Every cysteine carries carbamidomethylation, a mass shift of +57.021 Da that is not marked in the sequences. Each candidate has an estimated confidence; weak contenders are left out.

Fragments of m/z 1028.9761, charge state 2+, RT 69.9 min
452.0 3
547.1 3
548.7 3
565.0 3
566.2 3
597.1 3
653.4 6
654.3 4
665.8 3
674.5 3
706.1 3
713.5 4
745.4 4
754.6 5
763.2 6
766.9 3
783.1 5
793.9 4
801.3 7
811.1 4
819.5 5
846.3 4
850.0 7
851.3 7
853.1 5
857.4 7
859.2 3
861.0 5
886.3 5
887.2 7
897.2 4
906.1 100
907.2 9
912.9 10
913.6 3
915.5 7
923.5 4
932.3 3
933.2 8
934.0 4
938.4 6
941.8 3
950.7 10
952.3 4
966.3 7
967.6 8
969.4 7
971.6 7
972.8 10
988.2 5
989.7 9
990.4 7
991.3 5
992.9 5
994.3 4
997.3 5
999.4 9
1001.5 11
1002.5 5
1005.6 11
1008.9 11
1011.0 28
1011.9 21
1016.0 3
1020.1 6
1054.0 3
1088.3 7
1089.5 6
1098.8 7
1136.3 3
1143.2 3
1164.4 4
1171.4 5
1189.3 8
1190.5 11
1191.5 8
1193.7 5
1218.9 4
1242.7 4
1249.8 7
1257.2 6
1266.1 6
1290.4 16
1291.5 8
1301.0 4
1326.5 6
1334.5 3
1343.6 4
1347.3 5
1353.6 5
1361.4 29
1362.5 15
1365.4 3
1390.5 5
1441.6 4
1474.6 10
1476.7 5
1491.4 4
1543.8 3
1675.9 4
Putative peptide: SSYSSAIATTSNSFSNSFAK
Confidence: 99%
Also possible: nothing close
PTMs: none | Molecular formula: C88H133N23O34 | Mass error: -0.4 ppm | Explained intensity: 19% | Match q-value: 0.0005 | Observed mass: 2055.938 Da | Residues whose order the peaks leave open: S1-A6, S13-S15, S17-K20
Explained peaks:
  1361.4 y13+
  1290.4 y12+
  1362.5 y13+ isotope
  1001.5 y9+
  1474.6 y14+
  1189.3 y11+
  1291.5 y12+ isotope
  969.4 b10+
  1088.3 y10+
  887.2 y8+
  1002.5 y9+ isotope
  1171.4 y11-H2O+
  1491.4 b15+
  566.2 y5+
  452.0 y4+

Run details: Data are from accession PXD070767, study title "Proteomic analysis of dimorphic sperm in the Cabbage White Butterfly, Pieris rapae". Sample origin: Pieris rapae rapae. Sample conditions: health: wild-caught adult male. Cleaved with trypsin. Recorded with CID fragmentation (instrument: Orbitrap Fusion Lumos). Fragments were measured at unit resolution, so match them within 0.5 m/z.